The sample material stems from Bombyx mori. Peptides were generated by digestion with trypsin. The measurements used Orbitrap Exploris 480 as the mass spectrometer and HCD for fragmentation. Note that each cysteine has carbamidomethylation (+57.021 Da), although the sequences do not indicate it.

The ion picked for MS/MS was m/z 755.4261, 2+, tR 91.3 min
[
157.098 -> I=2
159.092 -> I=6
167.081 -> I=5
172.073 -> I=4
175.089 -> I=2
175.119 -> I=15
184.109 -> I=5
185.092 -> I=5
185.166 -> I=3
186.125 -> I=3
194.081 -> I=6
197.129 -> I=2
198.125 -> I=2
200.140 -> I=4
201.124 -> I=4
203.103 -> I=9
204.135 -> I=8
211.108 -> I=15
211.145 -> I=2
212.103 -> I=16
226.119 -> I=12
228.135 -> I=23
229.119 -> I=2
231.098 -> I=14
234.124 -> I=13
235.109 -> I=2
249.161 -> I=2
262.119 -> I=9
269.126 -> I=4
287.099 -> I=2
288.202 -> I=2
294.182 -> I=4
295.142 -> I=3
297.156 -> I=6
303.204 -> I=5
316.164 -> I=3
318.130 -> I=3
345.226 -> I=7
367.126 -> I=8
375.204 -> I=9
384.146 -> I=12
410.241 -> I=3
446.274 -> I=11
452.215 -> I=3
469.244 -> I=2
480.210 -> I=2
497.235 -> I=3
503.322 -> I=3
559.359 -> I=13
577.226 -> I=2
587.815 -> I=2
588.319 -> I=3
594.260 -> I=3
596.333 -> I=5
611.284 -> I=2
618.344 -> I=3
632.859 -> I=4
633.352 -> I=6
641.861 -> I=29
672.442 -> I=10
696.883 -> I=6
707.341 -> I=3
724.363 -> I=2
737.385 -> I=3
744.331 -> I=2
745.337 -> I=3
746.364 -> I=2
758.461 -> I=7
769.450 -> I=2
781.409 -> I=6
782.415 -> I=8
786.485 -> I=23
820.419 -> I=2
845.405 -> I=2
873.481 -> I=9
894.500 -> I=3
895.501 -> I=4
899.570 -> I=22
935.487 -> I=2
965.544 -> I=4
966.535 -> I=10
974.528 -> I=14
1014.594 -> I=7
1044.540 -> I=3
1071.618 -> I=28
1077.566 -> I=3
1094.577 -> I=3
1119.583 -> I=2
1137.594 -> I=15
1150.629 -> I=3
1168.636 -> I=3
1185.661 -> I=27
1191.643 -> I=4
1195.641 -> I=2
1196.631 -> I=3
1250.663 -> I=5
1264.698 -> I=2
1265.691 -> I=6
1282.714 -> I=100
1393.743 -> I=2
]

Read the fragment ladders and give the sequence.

The neutral mass of the precursor (m/z 755.4261, 2+) is 1508.838 Da.

The y-ion series, read from the C-terminus, with a start of 19.018 (water plus a proton):
y1 175.119: +156.101 = R
y2 288.202: +113.083 = L/I
y3 345.226: +57.024 = G
y4 446.274: +101.048 = T
y5 559.359: +113.085 = L/I
y6 672.442: +113.083 = L/I
y7 786.485: +114.043 = N
y8 899.570: +113.085 = L/I
y9 1014.594: +115.024 = D
y10 1071.618: +57.024 = G
y11 1185.661: +114.043 = N
y12 1282.714: +97.053 = P
Between the last y ion and the whole peptide (MH+): 227.13 = maybe A + R, or L/I + N, or Q + V; order not shown

We read the b series from the N-terminus, starting from a proton (1.007):
b2 228.135: +227.128 = maybe A + R, or L/I + N, or Q + V; order not shown
b? 611.284: +383.149 = a gap, not read here
b? 724.363: +113.079 = L/I

From these steps alone: <gap 227.128>PNGDLNLLTGLR. I and L are not distinguished.

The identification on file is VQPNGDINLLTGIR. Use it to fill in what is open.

227.128: VQ, 227.127 by calculation
Peptide mass: 1508.831 Da (calculated).

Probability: 99%
Matched peaks: 175.119 (y1), 288.202 (y2), 345.226 (y3), 446.274 (y4), 559.359 (y5), 672.442 (y6), 786.485 (y7), 899.570 (y8), 1014.594 (y9), 1071.618 (y10), 1185.661 (y11), 1282.714 (y12), 641.861 (y12^2), 228.135 (b2), 611.284 (b6), 724.363 (b7), 1168.636 (y11-NH3), 1264.698 (y12-H2O), 1265.691 (y12-NH3), 632.859 (y12-H2O^2), 633.352 (y12-NH3^2), 1393.743 (y13-NH3), 696.883 (y13-H2O^2), 211.108 (b2-NH3), 707.341 (b7-NH3), 200.140 (a2), 172.073 (int(NG)), 184.109 (int(PN-CO)), 198.125 (int(QP-CO)), 201.124 (int(DI-CO)), 212.103 (int(PN)), 226.119 (int(QP)), 229.119 (int(DI)), 269.126 (int(PNG)), 287.099 (int(NGD)), 497.235 (int(PNGDI))